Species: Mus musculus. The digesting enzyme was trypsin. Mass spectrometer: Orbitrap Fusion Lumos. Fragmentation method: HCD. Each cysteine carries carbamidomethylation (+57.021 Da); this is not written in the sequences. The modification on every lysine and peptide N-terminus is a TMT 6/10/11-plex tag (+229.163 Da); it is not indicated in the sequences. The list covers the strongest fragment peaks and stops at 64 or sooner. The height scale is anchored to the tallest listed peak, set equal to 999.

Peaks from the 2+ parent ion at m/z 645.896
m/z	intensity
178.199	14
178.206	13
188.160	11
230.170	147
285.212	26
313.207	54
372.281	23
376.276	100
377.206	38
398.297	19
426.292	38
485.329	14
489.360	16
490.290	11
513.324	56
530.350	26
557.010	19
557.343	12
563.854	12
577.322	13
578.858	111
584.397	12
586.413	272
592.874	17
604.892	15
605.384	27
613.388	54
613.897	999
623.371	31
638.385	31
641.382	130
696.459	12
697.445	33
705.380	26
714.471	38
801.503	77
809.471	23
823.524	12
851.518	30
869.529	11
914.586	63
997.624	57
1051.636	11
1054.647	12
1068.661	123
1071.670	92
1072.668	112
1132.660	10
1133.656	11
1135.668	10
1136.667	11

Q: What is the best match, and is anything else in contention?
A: M(+15.99)LSQPLK (confidence 99%)

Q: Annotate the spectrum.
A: prec-CH4SO^2 = 613.897, y3 = 586.413, tag ion = 230.170, b4-CH4SO = 641.382, y1 = 376.276, y5 = 801.503, y6 = 914.586, b3-CH4SO = 513.324, y4 = 714.471, b1 = 377.206, b2-CH4SO = 426.292, y4-NH3 = 697.445, b6-CH4SO = 851.518, b4 = 705.380, y2 = 489.360, b3 = 577.322, y4-H2O = 696.459, b2 = 490.290

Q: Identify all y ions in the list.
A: y1, y2, y3, y4, y5 and y6.

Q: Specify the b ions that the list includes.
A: b1, b2, b3 and b4.

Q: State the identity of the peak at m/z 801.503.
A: The ion observed at m/z 801.503 is y5. It represents the last 5 residues (SQPLK), charge 1+.